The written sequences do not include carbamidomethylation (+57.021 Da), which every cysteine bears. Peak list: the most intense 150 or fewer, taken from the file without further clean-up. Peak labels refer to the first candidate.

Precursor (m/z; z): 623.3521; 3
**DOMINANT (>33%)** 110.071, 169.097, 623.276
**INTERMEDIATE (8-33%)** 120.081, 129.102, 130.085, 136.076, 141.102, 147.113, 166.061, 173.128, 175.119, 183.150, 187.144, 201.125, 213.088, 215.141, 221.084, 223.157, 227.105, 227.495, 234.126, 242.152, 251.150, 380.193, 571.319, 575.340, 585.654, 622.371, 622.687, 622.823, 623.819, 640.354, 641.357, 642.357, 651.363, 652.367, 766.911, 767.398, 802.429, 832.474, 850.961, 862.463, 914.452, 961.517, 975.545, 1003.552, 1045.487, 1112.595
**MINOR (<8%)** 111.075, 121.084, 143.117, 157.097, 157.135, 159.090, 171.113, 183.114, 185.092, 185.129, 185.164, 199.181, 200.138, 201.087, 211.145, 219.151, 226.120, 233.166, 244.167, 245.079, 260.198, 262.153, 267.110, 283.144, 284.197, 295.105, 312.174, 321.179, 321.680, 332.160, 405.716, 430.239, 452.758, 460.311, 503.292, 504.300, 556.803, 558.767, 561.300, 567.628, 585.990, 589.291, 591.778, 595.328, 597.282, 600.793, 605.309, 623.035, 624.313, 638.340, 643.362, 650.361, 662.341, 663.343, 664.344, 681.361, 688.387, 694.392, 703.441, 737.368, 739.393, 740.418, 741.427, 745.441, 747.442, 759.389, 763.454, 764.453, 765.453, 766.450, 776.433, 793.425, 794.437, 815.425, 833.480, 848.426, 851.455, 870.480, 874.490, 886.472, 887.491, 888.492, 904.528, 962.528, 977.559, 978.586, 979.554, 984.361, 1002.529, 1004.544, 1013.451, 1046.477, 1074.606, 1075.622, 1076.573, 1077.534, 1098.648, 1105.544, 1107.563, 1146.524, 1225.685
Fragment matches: y1 +K = 147.113, y2 +I = 260.198, y3++ +L = 187.144, y4 +S = 460.311, y5 +D = 575.340, y6 +K = 703.441, y7 +E = 832.474, y8 +E = 961.517, y9 +L = 1074.606, y12++ +TSL = 688.387, y15+++ +HEL = 585.654, b2 +IH = 251.150, b3 +E = 380.193, b6 +LTS = 681.361, b7 +L = 794.437, y1-H2O = 129.102, y1-NH3 = 130.085, b6-H2O = 663.343, b7-H2O = 776.433, b11-H2O++ = 638.340, a2 = 223.157, a7 = 766.450, immonium H = 110.071, immonium H iso1 = 111.075, y15+++ iso1 = 585.990, b6-H2O iso1 = 664.344, y7 iso1 = 833.480, y8 iso1 = 962.528
Candidate: IHELTSLLEEKDSLIK (confidence 0.99)
Mods: none
Explained intensity: 21%
Protein: POF1B actin binding protein (POF1B, A0A3Q1M9P6)
Location: 512-527
Taxon: Bos taurus
Measured neutral mass: 1867.034 Da
Residues whose order the peaks leave open: T5-S6

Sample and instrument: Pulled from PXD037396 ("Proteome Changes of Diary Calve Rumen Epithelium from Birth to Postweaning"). organism=Bos taurus. Sample conditions: strain: Holstein; material: rumen epithelium. Proteins were subjected to digestion with trypsin. Mass spectrometer Q Exactive HF, fragmentation HCD.